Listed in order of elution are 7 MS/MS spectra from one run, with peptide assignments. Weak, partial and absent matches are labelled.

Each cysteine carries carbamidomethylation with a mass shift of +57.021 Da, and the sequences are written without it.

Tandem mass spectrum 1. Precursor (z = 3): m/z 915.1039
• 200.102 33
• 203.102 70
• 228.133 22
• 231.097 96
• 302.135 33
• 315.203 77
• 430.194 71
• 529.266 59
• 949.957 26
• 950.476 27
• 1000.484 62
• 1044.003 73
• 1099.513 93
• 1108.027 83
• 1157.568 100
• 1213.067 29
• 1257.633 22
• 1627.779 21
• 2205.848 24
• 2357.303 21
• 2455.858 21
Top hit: TEAQVQSTAEAGQDVAKEEQAQEPAK
Confidence: 0.90
Theoretical neutral mass: 2742.2944 Da; Precursor error: -1.7 ppm; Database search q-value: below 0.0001; Stretches of unproven order: T1-E2, A9-A11, G12-A16, K17-E23, P24-K26
Labelled peaks: internal AQ (200.102) | a2 (203.102) | internal QV (228.133) | b2 (231.097) | b3 (302.135) | y3 (315.203) | b4 (430.194) | b5 (529.266) | y18++ (949.957) | y19++ (1000.484) | y20++ (1044.003) | y21-NH3++ (1099.513) | y21++ (1108.027) | y10 (1157.568) | y23-NH3++ (1213.067) | y15 (1627.779)

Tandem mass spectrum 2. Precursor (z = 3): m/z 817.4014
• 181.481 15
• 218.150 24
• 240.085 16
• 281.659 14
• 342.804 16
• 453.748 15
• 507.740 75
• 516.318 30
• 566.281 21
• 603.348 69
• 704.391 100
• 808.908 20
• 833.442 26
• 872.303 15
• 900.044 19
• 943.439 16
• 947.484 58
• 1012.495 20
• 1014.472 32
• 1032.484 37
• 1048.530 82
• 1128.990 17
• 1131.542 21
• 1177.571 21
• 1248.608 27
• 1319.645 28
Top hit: VSDTSEQLTAVAAETNETSGQIAK
Confidence: 0.90
Theoretical neutral mass: 2449.1820 Da; Precursor error: +0.1 ppm; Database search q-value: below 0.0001; Stretches of unproven order: V1-A10, G20-I22, A23-K24
Labelled peaks: y2 (218.150) | y5 (516.318) | y6 (603.348) | y7 (704.391) | y8 (833.442) | b9-H2O (943.439) | y9 (947.484) | b10-H2O (1014.472) | b10 (1032.484) | y10 (1048.530) | b11 (1131.542) | y11 (1177.571) | y12 (1248.608) | y13 (1319.645)

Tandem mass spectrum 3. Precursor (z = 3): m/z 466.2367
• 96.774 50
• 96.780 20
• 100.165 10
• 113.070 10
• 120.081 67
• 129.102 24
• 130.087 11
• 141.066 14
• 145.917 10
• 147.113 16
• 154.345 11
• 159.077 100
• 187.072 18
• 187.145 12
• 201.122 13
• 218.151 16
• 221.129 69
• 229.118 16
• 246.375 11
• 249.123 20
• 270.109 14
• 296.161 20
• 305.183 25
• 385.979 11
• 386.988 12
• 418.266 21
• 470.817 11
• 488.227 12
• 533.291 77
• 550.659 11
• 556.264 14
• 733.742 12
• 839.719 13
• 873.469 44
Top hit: DATFASGTLDLSAK
Confidence: 0.90
Theoretical neutral mass: 1395.6882 Da; Precursor error: +0.1 ppm; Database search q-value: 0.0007; Stretches of unproven order: D1-A2, T3-L9
Labelled peaks: immonium F (120.081) | y1-H2O (129.102) | y1-NH3 (130.087) | y1 (147.113) | a2 (159.077) | b2 (187.072) | y2-NH3 (201.122) | y2 (218.151) | internal TF-CO (221.129) | internal LD (229.118) | internal TF (249.123) | b3-H2O (270.109) | y3 (305.183) | y4 (418.266) | y5 (533.291) | y9-H2O (873.469)

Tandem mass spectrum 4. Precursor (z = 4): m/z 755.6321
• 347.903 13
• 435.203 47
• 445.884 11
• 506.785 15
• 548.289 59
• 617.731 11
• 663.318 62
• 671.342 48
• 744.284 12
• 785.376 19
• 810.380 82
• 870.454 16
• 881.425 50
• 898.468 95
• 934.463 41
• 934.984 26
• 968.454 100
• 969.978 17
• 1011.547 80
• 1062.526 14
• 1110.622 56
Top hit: VADDRDLLIVEENKQEALSAFDICQK
Confidence: 0.90
Theoretical neutral mass: 3018.4968 Da; Precursor error: +0.8 ppm; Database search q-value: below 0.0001; Stretches of unproven order: V1-L7, E11-E16, C24-K26
Labelled peaks: y3 (435.203) | y4 (548.289) | y5 (663.318) | b7 (785.376) | y6 (810.380) | y7 (881.425) | b8 (898.468) | b16++ (934.463) | y8 (968.454) | b17++ (969.978) | b9 (1011.547) | b10 (1110.622)

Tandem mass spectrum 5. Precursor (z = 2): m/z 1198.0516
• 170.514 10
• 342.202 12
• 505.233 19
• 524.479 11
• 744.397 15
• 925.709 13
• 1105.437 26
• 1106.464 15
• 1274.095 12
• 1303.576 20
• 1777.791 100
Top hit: ILDFEPTFEVVAEGDDGDEAAR
Confidence: 0.60
Could also be: another sequence or form - 0.40
Labelled peaks: b3 (342.202) | internal LDFE (505.233) | y11 (1105.437) | y13 (1303.576) | b16 (1777.791)

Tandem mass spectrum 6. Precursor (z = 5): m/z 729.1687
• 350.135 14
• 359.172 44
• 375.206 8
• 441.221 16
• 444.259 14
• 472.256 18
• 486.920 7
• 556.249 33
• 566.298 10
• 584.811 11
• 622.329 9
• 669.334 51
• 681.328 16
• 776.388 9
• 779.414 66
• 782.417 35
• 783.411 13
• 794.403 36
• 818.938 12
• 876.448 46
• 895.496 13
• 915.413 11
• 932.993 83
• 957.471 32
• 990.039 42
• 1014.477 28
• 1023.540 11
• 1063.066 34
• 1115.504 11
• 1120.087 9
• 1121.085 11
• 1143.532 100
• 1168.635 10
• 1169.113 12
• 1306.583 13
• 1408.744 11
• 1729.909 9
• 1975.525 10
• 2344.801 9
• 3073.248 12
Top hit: DITVHDLYGEYPNFIIDVEKEQQLLLDHER
Confidence: 0.99
Theoretical neutral mass: 3640.8049 Da; Precursor error: +0.6 ppm; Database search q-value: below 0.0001; Stretches of unproven order: D1-H5, F14-I15, V18-E19, K20-Q23, H28-R30
Labelled peaks: internal YGE (350.135) | internal PNF (359.172) | internal NFI (375.206) | y3 (441.221) | internal PNFI (472.256) | y4 (556.249) | b5 (566.298) | y15+++ (622.329) | y5 (669.334) | b6 (681.328) | b7-H2O (776.388) | y19+++ (779.414) | y6 (782.417) | b7 (794.403) | y13++ (818.938) | y14++ (876.448) | y7 (895.496) | y15++ (932.993) | b8 (957.471) | b9 (1014.477) | y17++ (1063.066) | y18++ (1120.087) | b10 (1143.532) | y19++ (1168.635) | b11 (1306.583) | y11 (1408.744)

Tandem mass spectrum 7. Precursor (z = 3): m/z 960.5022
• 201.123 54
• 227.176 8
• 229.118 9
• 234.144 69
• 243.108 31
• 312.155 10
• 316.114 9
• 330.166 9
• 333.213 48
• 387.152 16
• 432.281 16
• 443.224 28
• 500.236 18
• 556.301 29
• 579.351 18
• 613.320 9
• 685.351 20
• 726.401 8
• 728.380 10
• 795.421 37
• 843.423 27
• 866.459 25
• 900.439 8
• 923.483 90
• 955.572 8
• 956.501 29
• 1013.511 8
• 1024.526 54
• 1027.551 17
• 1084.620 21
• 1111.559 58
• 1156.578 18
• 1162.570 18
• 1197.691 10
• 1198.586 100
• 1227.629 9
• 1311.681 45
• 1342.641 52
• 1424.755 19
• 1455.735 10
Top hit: SLNQLESALAEADILISSTGASEFVVSK
Confidence: 0.99
Theoretical neutral mass: 2878.4811 Da; Precursor error: +1.3 ppm; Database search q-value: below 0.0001; Stretches of unproven order: S1-L2, N3-Q4, S7-A8, S22-E23, S27-K28
Labelled peaks: b2 (201.123) | internal IL (227.176) | internal DI (229.118) | y2 (234.144) | internal NQ (243.108) | internal LES-H2O (312.155) | internal EAD (316.114) | internal LES (330.166) | y3 (333.213) | internal AEAD (387.152) | y4 (432.281) | b4 (443.224) | b5 (556.301) | y5 (579.351) | b6 (685.351) | y7 (795.421) | b8 (843.423) | y8 (866.459) | y9 (923.483) | b9 (956.501) | y10 (1024.526) | b10 (1027.551) | y11 (1111.559) | b11 (1156.578) | y12 (1198.586) | b12 (1227.629) | y13 (1311.681) | b13 (1342.641) | y14 (1424.755) | b14 (1455.735)

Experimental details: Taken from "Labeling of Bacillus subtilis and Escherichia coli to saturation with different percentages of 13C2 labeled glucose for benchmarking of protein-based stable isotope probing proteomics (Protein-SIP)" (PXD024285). The study covers Escherichia coli and Bacillus subtilis subsp. subtilis 6051-HGW. Experimental condition: strain: ATCC 6051; material: cells; medium: Bacillus minimal medium with glucose; treatment: glucose-2-13C labeling; dose: 0% 13C2 glucose (natural abundance). Cleaved with trypsin. Tandem mass spectra were obtained on Q Exactive Plus by means of HCD fragmentation.